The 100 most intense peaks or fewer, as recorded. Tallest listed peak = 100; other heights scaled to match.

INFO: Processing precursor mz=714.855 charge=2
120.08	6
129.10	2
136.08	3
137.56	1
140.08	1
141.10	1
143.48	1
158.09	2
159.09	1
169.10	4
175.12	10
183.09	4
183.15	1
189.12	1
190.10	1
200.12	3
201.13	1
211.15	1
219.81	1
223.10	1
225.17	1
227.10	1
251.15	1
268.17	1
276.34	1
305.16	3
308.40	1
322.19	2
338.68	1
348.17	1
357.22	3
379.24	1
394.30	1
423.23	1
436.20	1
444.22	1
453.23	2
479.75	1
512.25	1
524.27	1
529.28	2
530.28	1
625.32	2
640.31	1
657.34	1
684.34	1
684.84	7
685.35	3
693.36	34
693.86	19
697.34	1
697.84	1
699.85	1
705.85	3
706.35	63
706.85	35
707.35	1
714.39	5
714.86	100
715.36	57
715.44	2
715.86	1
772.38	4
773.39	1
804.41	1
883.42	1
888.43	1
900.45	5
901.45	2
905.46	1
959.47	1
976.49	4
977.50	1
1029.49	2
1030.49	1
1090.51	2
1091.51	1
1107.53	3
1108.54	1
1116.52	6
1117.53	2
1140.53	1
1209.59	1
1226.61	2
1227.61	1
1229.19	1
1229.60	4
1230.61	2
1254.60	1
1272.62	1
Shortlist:
#1 (carb)-RISEQFTAMFR 0.85
#2 anything else 0.15
Mods: carbamylation on the N-terminus; Chemical formula: C62H97N19O18S; Theoretical neutral mass: 1427.6980 Da; Matched intensity: 76%; Measured neutral mass: 1427.695 Da
Annotation:
- F immonium, 120.08
- y1-NH3, 158.09
- y1, 175.12
- b1, 200.12
- internal-IS, 201.13
- y2-NH3, 305.16
- y2, 322.19
- y3-NH3, 436.20
- b7-H2O 2+, 444.22
- y3, 453.23
- b8-H2O 2+, 479.75
- b4-NH3, 512.25
- y4, 524.27
- b4, 529.28
- b4 iso1, 530.28
- y5, 625.32
- b5-NH3, 640.31
- b5, 657.34
- p-H2O 2+, 705.85
- p-NH3 2+, 706.35
- p-NH3 2+ iso1, 706.85
- p-NH3 2+ iso2, 707.35
- p 2+, 714.86
- p 2+ iso1, 715.36
- p 2+ iso2, 715.86
- y6, 772.38
- y6 iso1, 773.39
- b6, 804.41
- y7-NH3, 883.42
- b7-NH3, 888.43
- y7, 900.45
- y7 iso1, 901.45
- b7, 905.46
- b8-NH3, 959.47
- b8, 976.49
- b8 iso1, 977.50
- y8, 1029.49
- y8 iso1, 1030.49
- b9-NH3, 1090.51
- b9-NH3 iso1, 1091.51
- b9, 1107.53
- b9 iso1, 1108.54
- y9, 1116.52
- y9 iso1, 1117.53
- a10, 1226.61
- a10 iso1, 1227.61
- y10, 1229.60
- y10 iso1, 1230.61
- b10, 1254.60

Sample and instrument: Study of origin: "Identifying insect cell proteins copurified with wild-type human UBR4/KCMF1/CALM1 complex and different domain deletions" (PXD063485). This one is from Trichoplusia ni. Sample conditions: strain: High Five cells; material: purified recombinant human UBR4/KCMF1/CALM1 complex with copurified insect proteins; extract: HisTrap affinity and size-exclusion purification. The peptides come from proteins digested with trypsin. Mass spectrometer Orbitrap Exploris 480, fragmentation HCD.